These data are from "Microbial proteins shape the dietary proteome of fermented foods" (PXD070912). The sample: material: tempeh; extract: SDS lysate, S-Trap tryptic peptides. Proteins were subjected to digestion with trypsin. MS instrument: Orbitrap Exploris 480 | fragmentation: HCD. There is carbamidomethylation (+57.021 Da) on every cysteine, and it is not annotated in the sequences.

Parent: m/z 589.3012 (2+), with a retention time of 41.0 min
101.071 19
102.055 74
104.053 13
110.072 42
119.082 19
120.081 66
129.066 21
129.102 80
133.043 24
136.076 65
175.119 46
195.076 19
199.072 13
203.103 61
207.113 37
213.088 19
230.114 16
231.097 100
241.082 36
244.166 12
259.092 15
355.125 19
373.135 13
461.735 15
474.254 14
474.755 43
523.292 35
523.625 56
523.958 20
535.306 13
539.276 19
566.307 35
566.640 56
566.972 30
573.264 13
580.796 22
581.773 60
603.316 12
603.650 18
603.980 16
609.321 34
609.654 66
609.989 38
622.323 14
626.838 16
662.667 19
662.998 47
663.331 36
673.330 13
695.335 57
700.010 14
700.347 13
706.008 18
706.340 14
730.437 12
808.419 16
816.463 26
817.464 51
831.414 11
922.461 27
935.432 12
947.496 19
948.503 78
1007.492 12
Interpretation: TEMSELRSPK (highly likely, 90%)
PTMs: none; Formula: C48H84N14O18S; Monoisotopic mass: 1176.5809 Da; Matched intensity: 21%; Bonds covered: 3 of 9; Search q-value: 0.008
Assigned peaks:
mz,ion
244.17,y2 +PK
816.46,y7
947.50,y8 +M
474.25,y8++
231.10,b2 +TE
129.10,y1-H2O
213.09,b2-H2O
203.10,a2
102.06,imm(E)
104.05,imm(M)